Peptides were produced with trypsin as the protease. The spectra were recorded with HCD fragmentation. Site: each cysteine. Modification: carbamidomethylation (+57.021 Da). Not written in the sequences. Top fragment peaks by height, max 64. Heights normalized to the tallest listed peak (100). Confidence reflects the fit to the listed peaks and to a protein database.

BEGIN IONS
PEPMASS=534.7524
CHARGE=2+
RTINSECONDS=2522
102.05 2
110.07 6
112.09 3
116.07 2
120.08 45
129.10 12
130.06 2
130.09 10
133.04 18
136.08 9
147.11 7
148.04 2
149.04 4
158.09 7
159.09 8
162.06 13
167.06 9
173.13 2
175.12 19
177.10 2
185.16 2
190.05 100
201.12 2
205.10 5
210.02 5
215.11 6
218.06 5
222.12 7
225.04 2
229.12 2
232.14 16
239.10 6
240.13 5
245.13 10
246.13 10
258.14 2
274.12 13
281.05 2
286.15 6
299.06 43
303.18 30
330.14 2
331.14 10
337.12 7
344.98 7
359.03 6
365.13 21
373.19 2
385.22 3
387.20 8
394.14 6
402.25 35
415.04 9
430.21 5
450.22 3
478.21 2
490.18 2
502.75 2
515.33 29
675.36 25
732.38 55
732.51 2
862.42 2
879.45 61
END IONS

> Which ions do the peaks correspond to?
- y1, 175.12
- y2, 232.14
- y3, 303.18
- y4, 402.25
- y5, 515.33
- y6, 675.36
- y7, 732.38
- y8, 879.45
- b1, 190.05
- b2, 337.12
- b3, 394.14
- y1-17, 158.09
- y2-17, 215.11
- y3-17, 286.15
- y4-17, 385.22
- y8-17, 862.42
- b3-64, 330.14
- b4-64, 490.18
- a1, 162.06
- precursor-64^2+, 502.75
- FG-28 internal, 177.10
- FG internal, 205.10
- GC internal, 218.06
- CL-28 internal, 246.13
- CL internal, 274.12
- GCL internal, 331.14
- FGC internal, 365.13
- CLV internal, 373.19
- GCLV internal, 430.21
- FGCL internal, 478.21
- imm. R-17, 112.09
- imm. F, 120.08
- imm. C(cam), 133.04

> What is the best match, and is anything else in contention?
  (+42.01)-M(+15.99)FGCLVAGR | almost certain

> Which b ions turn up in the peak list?
b1, b2 and b3.

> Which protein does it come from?
Protein Hikeshi (HIKESHI, Q53FT3), residues 1 to 9.